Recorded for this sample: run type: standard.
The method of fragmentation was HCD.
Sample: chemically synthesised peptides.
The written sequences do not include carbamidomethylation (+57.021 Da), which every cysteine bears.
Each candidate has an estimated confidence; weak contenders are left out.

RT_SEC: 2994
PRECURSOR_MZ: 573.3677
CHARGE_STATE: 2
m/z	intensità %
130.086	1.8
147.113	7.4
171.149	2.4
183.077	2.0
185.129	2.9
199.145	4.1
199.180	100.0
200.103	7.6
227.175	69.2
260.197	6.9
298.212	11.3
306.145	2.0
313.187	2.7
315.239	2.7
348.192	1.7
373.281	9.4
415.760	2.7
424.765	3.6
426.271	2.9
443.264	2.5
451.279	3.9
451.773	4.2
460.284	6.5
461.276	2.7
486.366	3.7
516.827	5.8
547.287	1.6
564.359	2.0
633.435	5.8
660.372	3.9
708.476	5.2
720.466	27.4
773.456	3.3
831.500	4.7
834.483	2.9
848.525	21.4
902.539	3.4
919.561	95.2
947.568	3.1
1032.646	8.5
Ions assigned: 147.113 [y1 +K], 260.197 [y2 +L], 373.281 [y3 +L], 486.366 [y4 +I], 633.435 [y5 +F], 720.466 [y6 +S], 848.525 [y7 +Q], 424.765 [y7^2+], 919.561 [y8 +A], 460.284 [y8^2+], 1032.646 [y9 +L], 516.827 [y9^2+], 227.175 [b2 +LL], 298.212 [b3 +A], 426.271 [b4 +Q], 660.372 [b6 +SF], 773.456 [b7 +I], 130.086 [y1-NH3], 831.500 [y7-NH3], 415.760 [y7-H2O^2+], 902.539 [y8-NH3], 451.279 [y8-H2O^2+], 451.773 [y8-NH3^2+], 199.180 [a2], 564.359 [prec-H2O^2+], 185.129 [LA internal], 200.103 [AQ internal], 313.187 [LAQ internal], 348.192 [SFI internal], 461.276 [SFIL internal]
Best candidate: LLAQSFILLK
Probability correct: 0.99
Modified residues: none; Chemical formula: C56H96N12O13; Share of listed intensity explained: 94%; Measured neutral mass: 1144.721 Da; Residues whose order the peaks leave open: none